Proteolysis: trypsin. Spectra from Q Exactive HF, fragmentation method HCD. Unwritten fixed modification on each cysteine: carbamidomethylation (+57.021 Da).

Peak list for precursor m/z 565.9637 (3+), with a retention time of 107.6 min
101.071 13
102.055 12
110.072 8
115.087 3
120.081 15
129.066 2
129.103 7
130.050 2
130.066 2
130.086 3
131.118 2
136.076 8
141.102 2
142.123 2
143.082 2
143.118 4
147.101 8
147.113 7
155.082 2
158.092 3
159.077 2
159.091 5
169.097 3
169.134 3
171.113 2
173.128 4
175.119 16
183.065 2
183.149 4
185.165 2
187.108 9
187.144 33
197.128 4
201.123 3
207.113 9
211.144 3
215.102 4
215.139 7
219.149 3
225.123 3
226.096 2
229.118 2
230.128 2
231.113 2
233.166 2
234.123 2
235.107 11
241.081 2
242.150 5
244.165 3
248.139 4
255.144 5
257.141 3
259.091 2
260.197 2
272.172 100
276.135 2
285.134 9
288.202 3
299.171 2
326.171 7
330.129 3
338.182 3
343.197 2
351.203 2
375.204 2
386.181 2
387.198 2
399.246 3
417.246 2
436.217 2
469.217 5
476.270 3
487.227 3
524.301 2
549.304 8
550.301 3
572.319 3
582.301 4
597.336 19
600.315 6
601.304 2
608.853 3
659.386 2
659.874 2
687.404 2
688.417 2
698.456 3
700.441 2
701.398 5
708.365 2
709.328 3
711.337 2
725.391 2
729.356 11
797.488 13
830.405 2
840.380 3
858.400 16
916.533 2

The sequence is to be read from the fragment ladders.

The 3+ precursor ion, m/z 565.9637, has neutral mass 1694.869 Da.

The y ions, taken from the C-terminus, build up from water plus a proton (19.018):
y1 175.119: +156.101 = R
y2 272.172: +97.053 = P
y3 387.198: +115.026 = D
y5 597.336: +210.138 = possibly L/I + P (order not shown)
y6 725.391: +128.055 = Q
From: last y ion; to: whole peptide (MH+); difference: 970.49 = a stretch that the mass alone does not identify

b-ion series, N-terminus onward, starting at 1.007 (a proton):
b2 285.134: +284.127 = possibly F + H (order not shown)
b3 386.181: +101.047 = T
b4 487.227: +101.046 = T
b5 600.315: +113.088 = L/I
b6 729.356: +129.041 = E
b7 858.400: +129.044 = E

The complement of y 725.391 lies 113.09 from b 858.400: L/I

That gives {284.127}TTLEELQ{210.138}DPR; these steps do not settle the rest. I and L are not distinguished.

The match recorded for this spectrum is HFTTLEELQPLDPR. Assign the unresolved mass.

Gap 284.127 -> HF (284.127)
Gap 210.138 -> PL (210.137)
Calculated mass 1694.863 Da; observed 1694.869 Da.

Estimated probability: 99%
Peak identities: 175.12 [y1], 272.17 [y2], 387.20 [y3], 597.34 [y5], 299.17 [y5 2+], 725.39 [y6], 285.13 [b2], 386.18 [b3], 487.23 [b4], 600.32 [b5], 729.36 [b6], 858.40 [b7], 158.09 [y1-NH3], 255.14 [y2-NH3], 708.37 [y6-NH3], 469.22 [b4-H2O], 582.30 [b5-H2O], 711.34 [b6-H2O], 840.38 [b7-H2O], 257.14 [a2], 572.32 [a5], 830.41 [a7], 183.15 [internal PL-CO], 187.14 [internal TL-CO], 197.13 [internal TL-H2O], 201.12 [internal LD-CO], 211.14 [internal PL], 215.14 [internal TL], 229.12 [internal LD], 241.08 [internal EE-H2O], 242.15 [internal LQ], 259.09 [internal EE], 326.17 [internal PLD], 101.07 [imm Q], 102.06 [imm E], 110.07 [imm H], 120.08 [imm F]